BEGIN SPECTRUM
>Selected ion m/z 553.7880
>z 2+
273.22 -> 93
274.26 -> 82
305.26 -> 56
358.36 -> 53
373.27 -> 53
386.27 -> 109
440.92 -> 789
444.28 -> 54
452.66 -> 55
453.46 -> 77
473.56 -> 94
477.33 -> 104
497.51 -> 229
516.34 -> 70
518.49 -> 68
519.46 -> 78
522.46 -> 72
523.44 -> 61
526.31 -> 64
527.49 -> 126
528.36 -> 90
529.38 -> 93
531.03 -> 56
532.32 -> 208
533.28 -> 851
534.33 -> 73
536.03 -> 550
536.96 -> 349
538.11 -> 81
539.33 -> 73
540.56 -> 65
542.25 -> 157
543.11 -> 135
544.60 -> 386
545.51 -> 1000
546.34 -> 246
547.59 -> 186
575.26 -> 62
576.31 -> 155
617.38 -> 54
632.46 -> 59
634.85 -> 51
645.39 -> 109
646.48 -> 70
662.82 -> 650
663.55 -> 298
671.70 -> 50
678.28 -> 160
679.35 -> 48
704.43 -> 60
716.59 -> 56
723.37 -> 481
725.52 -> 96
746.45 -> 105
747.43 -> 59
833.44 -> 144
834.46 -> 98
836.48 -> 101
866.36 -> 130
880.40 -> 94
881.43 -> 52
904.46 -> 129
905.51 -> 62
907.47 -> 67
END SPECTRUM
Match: SDASTINLTGK
Probability: 99%
Modified residues: none | Mass error: -0.1 ppm | Explained intensity: 14% | Cleavages seen: 6 of 10 | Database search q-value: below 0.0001 | Precursor neutral mass: 1105.561 Da
Fragment matches: {"precursor-H2O(2+)": 544.60, "y5": 532.32, "y8": 833.44, "y9": 904.46, "y6": 645.39, "y7": 746.45, "y8 isotope": 834.46, "b6": 575.26, "y9 isotope": 905.51, "y7 isotope": 747.43, "y3": 305.26}

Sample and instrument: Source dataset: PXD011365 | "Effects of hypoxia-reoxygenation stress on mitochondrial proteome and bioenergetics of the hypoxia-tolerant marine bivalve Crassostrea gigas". Sample species: Magallana gigas. Sample details: material: gill mitochondria; extract: phosphoprotein-enriched mitochondrial proteins. Digest: trypsin. Fragments were measured at unit resolution, so match them within 0.5 m/z.